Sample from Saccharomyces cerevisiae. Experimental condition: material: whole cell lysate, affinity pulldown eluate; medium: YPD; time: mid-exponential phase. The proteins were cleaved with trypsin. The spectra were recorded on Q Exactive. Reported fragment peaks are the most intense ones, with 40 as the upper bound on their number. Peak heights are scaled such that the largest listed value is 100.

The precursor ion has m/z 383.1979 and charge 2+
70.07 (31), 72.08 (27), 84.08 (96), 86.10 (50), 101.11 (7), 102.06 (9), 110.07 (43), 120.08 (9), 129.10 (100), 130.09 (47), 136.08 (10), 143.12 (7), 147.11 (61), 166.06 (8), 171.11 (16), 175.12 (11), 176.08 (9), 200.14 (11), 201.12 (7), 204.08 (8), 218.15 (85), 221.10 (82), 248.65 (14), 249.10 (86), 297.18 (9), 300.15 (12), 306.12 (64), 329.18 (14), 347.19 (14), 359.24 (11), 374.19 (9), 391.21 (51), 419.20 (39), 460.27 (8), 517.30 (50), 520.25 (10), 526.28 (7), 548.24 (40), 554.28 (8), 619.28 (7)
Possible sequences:
1) [Gln->pyro-Glu]-QHGLEAK: 0.99
Modified residues: cyclisation to pyroglutamate on the N-terminus; Calculated mass: 764.3817 Da; Mass error: -0.6 ppm; Explained intensity: 86%; Cleavages seen: 5 of 6; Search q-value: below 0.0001; From protein: T-complex protein 1 subunit epsilon (CCT5, P40413); Taxon: Saccharomyces cerevisiae; Observed mass: 764.381 Da
Peak labels:
y1-H2O 129.10
imm(K-NH3) 84.08
b2 249.10
y2 218.15
a2 221.10
b3 306.12
y1 147.11
a4 391.21
y5 517.30
imm(L/I) 86.10
y1-NH3 130.09
imm(H) 110.07
b5 548.24
b4 419.20
internal GL 171.11
y3 347.19
y3-H2O 329.18
internal GLE 300.15
y2-H2O 200.14
a5 520.25
imm(E) 102.06
precursor-H2O++ 374.19
y4 460.27
internal GL-CO 143.12
b6 619.28
y2-NH3 201.12
imm(K) 101.11